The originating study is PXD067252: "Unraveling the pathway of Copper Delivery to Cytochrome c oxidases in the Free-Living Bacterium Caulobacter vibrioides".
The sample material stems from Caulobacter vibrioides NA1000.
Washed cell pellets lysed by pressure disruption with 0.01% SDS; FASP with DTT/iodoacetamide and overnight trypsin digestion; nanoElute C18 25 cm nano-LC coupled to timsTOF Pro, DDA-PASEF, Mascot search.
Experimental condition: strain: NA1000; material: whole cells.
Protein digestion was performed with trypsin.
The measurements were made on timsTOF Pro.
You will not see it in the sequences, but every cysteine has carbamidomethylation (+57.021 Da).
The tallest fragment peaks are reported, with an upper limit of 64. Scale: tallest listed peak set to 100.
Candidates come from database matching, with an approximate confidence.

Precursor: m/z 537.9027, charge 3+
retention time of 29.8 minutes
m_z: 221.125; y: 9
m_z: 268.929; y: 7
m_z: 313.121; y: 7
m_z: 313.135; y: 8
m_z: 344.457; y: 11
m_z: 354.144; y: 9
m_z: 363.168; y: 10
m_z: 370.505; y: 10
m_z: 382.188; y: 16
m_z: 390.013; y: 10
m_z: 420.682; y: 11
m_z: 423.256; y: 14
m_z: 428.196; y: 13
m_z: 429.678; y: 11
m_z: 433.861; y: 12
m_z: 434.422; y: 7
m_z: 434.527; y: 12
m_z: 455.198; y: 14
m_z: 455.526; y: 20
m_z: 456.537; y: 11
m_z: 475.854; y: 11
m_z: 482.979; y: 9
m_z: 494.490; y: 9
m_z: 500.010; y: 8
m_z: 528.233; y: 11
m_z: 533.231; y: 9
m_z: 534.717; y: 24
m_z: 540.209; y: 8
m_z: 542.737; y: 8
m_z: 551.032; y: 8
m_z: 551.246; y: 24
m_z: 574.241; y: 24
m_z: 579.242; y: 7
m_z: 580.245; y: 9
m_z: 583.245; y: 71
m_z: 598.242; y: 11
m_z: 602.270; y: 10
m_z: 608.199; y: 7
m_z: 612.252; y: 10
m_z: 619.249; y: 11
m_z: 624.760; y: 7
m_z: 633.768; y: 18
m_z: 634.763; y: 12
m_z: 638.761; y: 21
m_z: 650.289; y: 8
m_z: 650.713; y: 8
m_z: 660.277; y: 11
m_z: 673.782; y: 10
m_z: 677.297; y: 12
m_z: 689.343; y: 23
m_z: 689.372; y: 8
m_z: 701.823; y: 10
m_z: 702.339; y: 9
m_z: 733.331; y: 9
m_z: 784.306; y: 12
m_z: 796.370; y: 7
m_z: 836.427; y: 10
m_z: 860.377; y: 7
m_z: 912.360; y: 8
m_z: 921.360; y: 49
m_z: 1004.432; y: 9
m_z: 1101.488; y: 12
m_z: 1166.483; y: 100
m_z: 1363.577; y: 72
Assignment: FTPTPFHTDDM[+15.9949]MR
Match probability: 60%
Runners-up: FTPTPFHTDDMM[+15.9949]R [40%]
The peaks do not settle the modification site.
Protein match: 5-aminolevulinate synthase (CCNA_01417, A0A0H3C6H4)
Position in protein: 373-385
Annotation for the leading candidate:
m_z: 221.125; y: 9; ion: a2
m_z: 268.929; y: 7; ion: ?
m_z: 313.121; y: 7; ion: ?
m_z: 313.135; y: 8; ion: ?
m_z: 344.457; y: 11; ion: ?
m_z: 354.144; y: 9; ion: internal HTD
m_z: 363.168; y: 10; ion: ?
m_z: 370.505; y: 10; ion: ?
m_z: 382.188; y: 16; ion: internal PFH
m_z: 390.013; y: 10; ion: ?
m_z: 420.682; y: 11; ion: ?
m_z: 423.256; y: 14; ion: ?
m_z: 428.196; y: 13; ion: ?
m_z: 429.678; y: 11; ion: ?
m_z: 433.861; y: 12; ion: ?
m_z: 434.422; y: 7; ion: ?
m_z: 434.527; y: 12; ion: ?
m_z: 455.198; y: 14; ion: y11+++
m_z: 455.526; y: 20; ion: ?
m_z: 456.537; y: 11; ion: ?
m_z: 475.854; y: 11; ion: ?
m_z: 482.979; y: 9; ion: ?
m_z: 494.490; y: 9; ion: ?
m_z: 500.010; y: 8; ion: ?
m_z: 528.233; y: 11; ion: ?
m_z: 533.231; y: 9; ion: ?
m_z: 534.717; y: 24; ion: y8++
m_z: 540.209; y: 8; ion: ?
m_z: 542.737; y: 8; ion: ?
m_z: 551.032; y: 8; ion: ?
m_z: 551.246; y: 24; ion: y9-CH4SO++
m_z: 574.241; y: 24; ion: y9-H2O++
m_z: 579.242; y: 7; ion: ?
m_z: 580.245; y: 9; ion: ?
m_z: 583.245; y: 71; ion: y9++
m_z: 598.242; y: 11; ion: ?
m_z: 602.270; y: 10; ion: ?
m_z: 608.199; y: 7; ion: ?
m_z: 612.252; y: 10; ion: ?
m_z: 619.249; y: 11; ion: y5-CH4SO
m_z: 624.760; y: 7; ion: y10-H2O++
m_z: 633.768; y: 18; ion: y10++
m_z: 634.763; y: 12; ion: ?
m_z: 638.761; y: 21; ion: ?
m_z: 650.289; y: 8; ion: ?
m_z: 650.713; y: 8; ion: ?
m_z: 660.277; y: 11; ion: ?
m_z: 673.782; y: 10; ion: y11-NH3++
m_z: 677.297; y: 12; ion: ?
m_z: 689.343; y: 23; ion: ?
m_z: 689.372; y: 8; ion: ?
m_z: 701.823; y: 10; ion: ?
m_z: 702.339; y: 9; ion: ?
m_z: 733.331; y: 9; ion: ?
m_z: 784.306; y: 12; ion: y6
m_z: 796.370; y: 7; ion: ?
m_z: 836.427; y: 10; ion: ?
m_z: 860.377; y: 7; ion: ?
m_z: 912.360; y: 8; ion: ?
m_z: 921.360; y: 49; ion: y7
m_z: 1004.432; y: 9; ion: y8-CH4SO
m_z: 1101.488; y: 12; ion: y9-CH4SO
m_z: 1166.483; y: 100; ion: ?
m_z: 1363.577; y: 72; ion: y11